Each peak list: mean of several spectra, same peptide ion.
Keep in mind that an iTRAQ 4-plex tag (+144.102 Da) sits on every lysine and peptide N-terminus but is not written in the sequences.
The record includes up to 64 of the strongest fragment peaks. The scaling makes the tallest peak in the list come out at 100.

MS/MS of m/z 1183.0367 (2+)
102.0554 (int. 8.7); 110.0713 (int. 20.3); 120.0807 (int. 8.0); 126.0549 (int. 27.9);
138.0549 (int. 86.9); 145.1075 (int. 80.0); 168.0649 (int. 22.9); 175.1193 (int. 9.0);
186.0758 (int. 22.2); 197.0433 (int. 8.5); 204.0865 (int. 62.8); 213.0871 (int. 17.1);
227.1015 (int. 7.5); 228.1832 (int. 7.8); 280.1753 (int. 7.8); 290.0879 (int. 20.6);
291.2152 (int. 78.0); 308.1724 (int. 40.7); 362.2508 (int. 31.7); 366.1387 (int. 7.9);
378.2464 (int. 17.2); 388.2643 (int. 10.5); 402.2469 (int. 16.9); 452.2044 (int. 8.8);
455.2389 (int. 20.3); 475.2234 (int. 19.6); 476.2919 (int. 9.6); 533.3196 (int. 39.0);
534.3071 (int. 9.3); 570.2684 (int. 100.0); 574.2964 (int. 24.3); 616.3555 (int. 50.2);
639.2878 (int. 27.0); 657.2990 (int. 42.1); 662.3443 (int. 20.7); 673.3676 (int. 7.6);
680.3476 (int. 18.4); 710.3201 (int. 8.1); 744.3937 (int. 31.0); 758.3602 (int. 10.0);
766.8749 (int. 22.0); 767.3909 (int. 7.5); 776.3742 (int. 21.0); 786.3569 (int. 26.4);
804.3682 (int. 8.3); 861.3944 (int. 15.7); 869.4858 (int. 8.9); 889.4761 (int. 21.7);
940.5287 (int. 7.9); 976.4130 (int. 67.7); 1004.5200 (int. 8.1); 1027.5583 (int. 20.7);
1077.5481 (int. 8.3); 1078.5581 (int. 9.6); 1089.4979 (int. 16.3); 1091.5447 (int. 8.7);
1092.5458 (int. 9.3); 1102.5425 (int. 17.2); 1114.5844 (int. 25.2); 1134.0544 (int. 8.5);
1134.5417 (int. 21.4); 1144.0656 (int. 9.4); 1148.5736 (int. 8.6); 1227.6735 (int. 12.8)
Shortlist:
- YFDSFGDLSSAS(+79.97)AIM(+15.99)GNAK - tentative
- YFDSFGDLSS(+79.97)ASAIM(+15.99)GNAK - speculative
- YFDSFGDLS(+79.97)SASAIM(+15.99)GNAK - speculative
The peaks do not settle the modification site.
Protein's organism: Mus musculus
Annotated peaks under the best match: 120.08 -> imm F, 145.11 -> whole tag, 280.18 -> a1, 291.22 -> y1, 308.17 -> b1, 362.25 -> y2, 455.24 -> b2, 476.29 -> y3, 533.32 -> y4, 570.27 -> b3, 616.36 -> y5-CH4SO, 639.29 -> b4-H2O, 657.30 -> b4, 680.35 -> y5, 776.37 -> a5, 786.36 -> b5-H2O, 804.37 -> b5, 861.39 -> b6, 976.41 -> b7, 1004.52 -> y9-H3PO4, 1089.50 -> b8, 1091.54 -> y10-H3PO4, 1092.55 -> y10-H3PO4 iso1, 1134.05 -> parent-H3PO4++, 1134.54 -> parent-H3PO4++ iso1

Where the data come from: Organism(s): Mus musculus. The peptide ions were fragmented by HCD.